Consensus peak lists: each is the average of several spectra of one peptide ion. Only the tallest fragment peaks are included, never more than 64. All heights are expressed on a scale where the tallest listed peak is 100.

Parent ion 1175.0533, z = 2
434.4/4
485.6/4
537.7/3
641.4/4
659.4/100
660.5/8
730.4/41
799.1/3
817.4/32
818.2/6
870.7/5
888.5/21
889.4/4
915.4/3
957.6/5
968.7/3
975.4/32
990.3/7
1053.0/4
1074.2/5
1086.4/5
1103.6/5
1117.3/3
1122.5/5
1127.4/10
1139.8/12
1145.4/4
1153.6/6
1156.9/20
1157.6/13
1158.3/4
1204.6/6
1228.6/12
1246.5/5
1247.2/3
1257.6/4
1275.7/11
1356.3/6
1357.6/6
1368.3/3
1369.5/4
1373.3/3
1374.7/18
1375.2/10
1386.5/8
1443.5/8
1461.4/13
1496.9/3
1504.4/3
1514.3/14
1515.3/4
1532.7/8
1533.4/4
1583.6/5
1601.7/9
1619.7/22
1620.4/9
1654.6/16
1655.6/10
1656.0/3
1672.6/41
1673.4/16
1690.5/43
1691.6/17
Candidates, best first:
* STYAIYFEVATQSASAPQGDSR - probable
Chemical formula: C102H153N27O37; Theoretical neutral mass: 2348.0921 Da; Share of listed intensity explained: 50%; Bond coverage: 8 of 21; Protein match: Protein transport protein sec23-1 (sec231, O74873); Residues: 451-472; Organism: Schizosaccharomyces pombe
Annotation:
- 659.4: y(6)
- 730.4: y(7)
- 817.4: y(8)
- 975.4: y(10) or b(8)
- 1619.7: b(15)
- 888.5: y(9)
- 1374.7: y(14) or b(12)
- 1228.6: b(11)-H2O
- 1275.7: y(13)
- 1127.4: b(10)-H2O
- 1601.7: b(15)-H2O
- 660.5: y(6) M+1
- 1532.7: b(14)
- 1204.6: y(12)
- 1086.4: y(11)-NH3
- 1103.6: y(11)
- 1246.5: b(11)
- 1145.4: b(10)
- 641.4: y(6)-H2O
- 1257.6: y(13)-H2O
- 889.4: y(9) M+1
- 434.4: y(4)

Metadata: Sample organism: Schizosaccharomyces pombe. Fragmentation mode: CID. Fragment m/z values are accurate only to about 0.5.